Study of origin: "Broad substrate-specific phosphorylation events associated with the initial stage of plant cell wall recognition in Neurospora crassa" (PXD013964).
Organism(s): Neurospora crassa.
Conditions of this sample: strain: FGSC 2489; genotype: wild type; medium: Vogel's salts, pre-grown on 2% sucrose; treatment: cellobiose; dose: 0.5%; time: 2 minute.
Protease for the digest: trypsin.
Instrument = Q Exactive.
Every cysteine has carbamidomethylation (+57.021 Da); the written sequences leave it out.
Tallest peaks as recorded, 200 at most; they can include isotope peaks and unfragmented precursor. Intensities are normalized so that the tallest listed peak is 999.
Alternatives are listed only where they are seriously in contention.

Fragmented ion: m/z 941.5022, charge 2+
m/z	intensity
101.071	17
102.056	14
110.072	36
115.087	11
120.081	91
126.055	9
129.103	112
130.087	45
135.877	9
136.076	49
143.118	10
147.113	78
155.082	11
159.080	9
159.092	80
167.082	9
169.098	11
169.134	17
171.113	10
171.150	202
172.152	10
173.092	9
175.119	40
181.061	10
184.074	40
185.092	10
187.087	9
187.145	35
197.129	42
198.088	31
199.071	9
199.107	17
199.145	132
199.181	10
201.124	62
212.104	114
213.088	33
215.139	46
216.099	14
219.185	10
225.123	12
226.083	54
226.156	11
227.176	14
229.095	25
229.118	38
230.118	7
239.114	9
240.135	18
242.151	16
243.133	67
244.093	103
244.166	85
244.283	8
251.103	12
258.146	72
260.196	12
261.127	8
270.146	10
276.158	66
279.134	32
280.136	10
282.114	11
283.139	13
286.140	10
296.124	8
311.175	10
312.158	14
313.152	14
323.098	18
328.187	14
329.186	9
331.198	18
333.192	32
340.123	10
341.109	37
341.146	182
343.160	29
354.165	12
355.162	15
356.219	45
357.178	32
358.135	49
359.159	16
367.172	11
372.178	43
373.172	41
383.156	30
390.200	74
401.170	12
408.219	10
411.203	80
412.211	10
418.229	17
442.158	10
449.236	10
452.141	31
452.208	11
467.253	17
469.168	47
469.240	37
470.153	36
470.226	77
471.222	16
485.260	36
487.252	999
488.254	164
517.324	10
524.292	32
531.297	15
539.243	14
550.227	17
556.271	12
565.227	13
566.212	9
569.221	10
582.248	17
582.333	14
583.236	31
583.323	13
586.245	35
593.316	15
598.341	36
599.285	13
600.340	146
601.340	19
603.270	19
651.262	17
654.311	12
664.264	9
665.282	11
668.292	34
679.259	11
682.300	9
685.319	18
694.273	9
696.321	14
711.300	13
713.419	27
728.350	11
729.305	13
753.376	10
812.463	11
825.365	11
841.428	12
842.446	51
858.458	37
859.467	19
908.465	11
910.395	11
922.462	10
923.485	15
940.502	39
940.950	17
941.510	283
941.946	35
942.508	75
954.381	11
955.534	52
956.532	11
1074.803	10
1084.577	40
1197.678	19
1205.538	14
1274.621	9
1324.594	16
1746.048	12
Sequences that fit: {"VVENNELELEIIPNEK": "90%"}
Modifications: none
Formula: C82H136N20O30
Calculated monoisotopic mass: 1880.9731 Da
Matched intensity: 58%
Measured neutral mass: 1880.990 Da
Assignments:
y4	487.25
a2	171.15
int. PNE	341.15
y4 isotope	488.25
y5	600.34
b2	199.15
int. PN	212.10
y1-H2O	129.10
int. EN	244.09
y1	147.11
y4-NH3	470.23
y3	390.20
y2-H2O	258.15
int. EL	243.13
y2	276.16
int. VE-CO	201.12
int. EN-H2O	226.08
y8	955.53
int. ENN	358.14
int. EL-CO	215.14
int. LEL	356.22
y1-NH3	130.09
int. ELE	372.18
y3-NH3	373.17
y9	1084.58
int. VE	229.12
y4-H2O	469.24
int. ELEL	485.26
b6-NH3	668.29
int. NEL	357.18
int. VEN	343.16
y6	713.42
int. NN	229.10
y5 isotope	601.34
y10	1197.68
b6	685.32
int. NNEL	471.22
E immonium	102.06
b5-NH3	539.24
int. II	227.18
b3	328.19
int. EN-CO	216.10
y5-H2O	582.33
int. EL-H2O	225.12
int. ELE-H2O	354.17
b5	556.27
y8 isotope	956.53
int. ENN-H2O	340.12
int. II-CO	199.18
a2 isotope	172.15